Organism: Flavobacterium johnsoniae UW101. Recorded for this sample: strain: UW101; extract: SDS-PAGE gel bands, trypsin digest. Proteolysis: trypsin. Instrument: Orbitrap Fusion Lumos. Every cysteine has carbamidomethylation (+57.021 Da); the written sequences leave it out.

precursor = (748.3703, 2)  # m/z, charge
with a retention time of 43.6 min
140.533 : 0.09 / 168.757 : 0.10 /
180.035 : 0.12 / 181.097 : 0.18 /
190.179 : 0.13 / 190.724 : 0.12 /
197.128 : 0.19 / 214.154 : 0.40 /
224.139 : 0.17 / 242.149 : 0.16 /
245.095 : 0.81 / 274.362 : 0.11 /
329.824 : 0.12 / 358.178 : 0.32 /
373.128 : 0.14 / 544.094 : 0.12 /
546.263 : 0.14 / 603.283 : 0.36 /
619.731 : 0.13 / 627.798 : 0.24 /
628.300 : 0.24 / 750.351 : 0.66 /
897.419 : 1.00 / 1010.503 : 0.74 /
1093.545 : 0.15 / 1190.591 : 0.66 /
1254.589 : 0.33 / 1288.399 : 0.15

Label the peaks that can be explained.
y8 897.419
internal PM(+15.99) 245.095
y9 1010.503
y7 750.351
y11-CH4SO 1190.591
a2 214.154
y6 603.283
y11 1254.589
internal LPM(+15.99) 358.178
y11^2+ M+1 628.300
y11^2+ 627.798
b2-H2O 224.139
b2 242.149
y10-CH4SO 1093.545
y5 546.263

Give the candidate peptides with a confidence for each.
{"QLPM(+15.99)LFFGGENAR": "99%"}

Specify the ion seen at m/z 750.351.
You are looking at y7 at m/z 750.351, which corresponds to the last 7 residues (FGGENAR), charge 1+.